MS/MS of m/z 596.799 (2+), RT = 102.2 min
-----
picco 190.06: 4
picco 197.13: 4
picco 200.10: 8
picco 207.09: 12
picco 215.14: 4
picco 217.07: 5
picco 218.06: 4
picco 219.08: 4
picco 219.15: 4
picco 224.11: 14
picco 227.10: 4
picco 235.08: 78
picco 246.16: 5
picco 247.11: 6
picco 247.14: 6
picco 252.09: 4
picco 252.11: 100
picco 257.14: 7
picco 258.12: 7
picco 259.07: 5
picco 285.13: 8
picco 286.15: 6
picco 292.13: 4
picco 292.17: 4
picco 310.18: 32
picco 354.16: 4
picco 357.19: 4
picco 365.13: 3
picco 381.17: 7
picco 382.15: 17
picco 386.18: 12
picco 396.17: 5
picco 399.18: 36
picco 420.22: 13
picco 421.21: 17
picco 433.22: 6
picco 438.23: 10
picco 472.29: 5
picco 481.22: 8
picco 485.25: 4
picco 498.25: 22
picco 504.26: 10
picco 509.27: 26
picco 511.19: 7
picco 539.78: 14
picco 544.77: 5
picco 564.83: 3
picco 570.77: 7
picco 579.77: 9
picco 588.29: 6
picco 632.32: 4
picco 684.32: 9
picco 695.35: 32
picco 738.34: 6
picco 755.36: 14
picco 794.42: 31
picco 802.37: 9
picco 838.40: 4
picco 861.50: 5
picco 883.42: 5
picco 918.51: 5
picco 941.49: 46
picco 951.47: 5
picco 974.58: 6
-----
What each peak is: 200.10 [int. AQ] | 219.15 [int. FV-CO] | 224.11 [a2] | 235.08 [b2-NH3] | 247.14 [int. FV] | 252.11 [b2] | 257.14 [int. HF-CO] | 258.12 [int. WA] | 285.13 [int. HF] | 286.15 [int. VW] | 292.13 [int. QY] | 292.17 [y2-H2O] | 310.18 [y2] | 357.19 [int. VWA] | 381.17 [b3-H2O] | 382.15 [b3-NH3] | 386.18 [int. WAQ] | 399.18 [b3] | 420.22 [y3-H2O] | 421.21 [y3-NH3] | 433.22 [int. FVW] | 438.23 [y3] | 481.22 [b4-NH3] | 485.25 [int. VWAQ] | 498.25 [b4] | 504.26 [int. FVWA] | 509.27 [y4] | 539.78 [y8 2+] | 588.29 [parent-NH3 2+] | 684.32 [b5] | 695.35 [y5] | 738.34 [b6-NH3] | 755.36 [b6] | 794.42 [y6] | 883.42 [b7] | 941.49 [y7]
First choice: NHFVWAQYK (very strong, 99%)
Mods: none
Calculated monoisotopic mass: 1191.5825 Da
Matched intensity: 81%
Bonds covered: 7 of 8
Protein: Uncharacterized protein (CT1804, Q8KBI3)
Residues: 332-340
Neutral mass: 1191.583 Da
Cleavage: one end was not made by the enzyme
Order not shown by the fragments: Y8-K9

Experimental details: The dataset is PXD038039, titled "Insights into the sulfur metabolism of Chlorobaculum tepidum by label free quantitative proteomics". The sample material stems from Chlorobaculum tepidum TLS. Sample details: material: whole cell lysate; time: 20 hours post incubation. The sample was digested using trypsin. Acquired with HCD fragmentation.